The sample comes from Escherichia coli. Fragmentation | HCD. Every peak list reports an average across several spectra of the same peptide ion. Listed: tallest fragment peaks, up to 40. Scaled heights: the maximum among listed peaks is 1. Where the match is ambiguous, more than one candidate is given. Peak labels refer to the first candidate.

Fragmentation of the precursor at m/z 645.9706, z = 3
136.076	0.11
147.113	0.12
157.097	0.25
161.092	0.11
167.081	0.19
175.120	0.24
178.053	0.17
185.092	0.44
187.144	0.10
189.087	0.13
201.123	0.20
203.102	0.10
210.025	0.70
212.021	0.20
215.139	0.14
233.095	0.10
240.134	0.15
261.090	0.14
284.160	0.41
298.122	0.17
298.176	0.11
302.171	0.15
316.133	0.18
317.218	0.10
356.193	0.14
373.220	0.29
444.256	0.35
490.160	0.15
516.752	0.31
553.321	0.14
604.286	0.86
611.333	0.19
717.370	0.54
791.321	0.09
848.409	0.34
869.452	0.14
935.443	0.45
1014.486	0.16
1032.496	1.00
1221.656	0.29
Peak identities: y1 +R at 175.12, y3 +PT at 373.22, y4 +A at 444.26, y5 +C(cam) at 604.29, y6 +L at 717.37, y7 +M at 848.41, y8 +S at 935.44, y9 +P at 1032.50, y9 2+ at 516.75, b2 +ME at 261.09, b4 +ND at 490.16, b7 +STL at 791.32, y3-NH3 at 356.19, y9-H2O at 1014.49, a2 at 233.10, internal-PS-CO at 157.10, internal-ST-CO at 161.09, internal-PS-H2O at 167.08, internal-PS at 185.09, internal-TL-CO at 187.14, internal-ST at 189.09, internal-TL at 215.14, internal-STL-H2O at 284.16, internal-PSM-H2O at 298.12, internal-LPS at 298.18, internal-STL at 302.17, internal-PSM at 316.13
Sequence: MENDSTLLPSMLC(cam)APTR
P(correct): 0.99
Mods: carbamidomethylation on C13 | Formula: C79H134N22O28S3 | Share of listed intensity explained: 74% | Cleavages seen: 11 of 16